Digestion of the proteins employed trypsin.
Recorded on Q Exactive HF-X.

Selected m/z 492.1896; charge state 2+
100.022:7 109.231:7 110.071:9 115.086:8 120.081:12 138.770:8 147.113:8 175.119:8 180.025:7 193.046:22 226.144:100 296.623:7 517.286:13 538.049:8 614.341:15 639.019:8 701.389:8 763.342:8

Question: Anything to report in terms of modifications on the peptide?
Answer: Yes. What should be reported: methylthio (MMTS) blocking on C2 and methylthio (MMTS) blocking on C3.

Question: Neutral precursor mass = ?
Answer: 982.365 Da [(m/z − 1.00728) × 2].

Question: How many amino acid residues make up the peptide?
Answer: Residue count: 8.

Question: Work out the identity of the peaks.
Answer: 175.119 y1 | 517.286 y4 | 614.341 y5 | 763.342 y6 | 193.046 a2

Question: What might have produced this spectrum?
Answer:
* AC[+45.9877]C[+45.9877]PGWVR 99%

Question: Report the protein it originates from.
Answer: Carbonyl reductase [NADPH] 1 (CBR1, P16152), residues 225 to 232.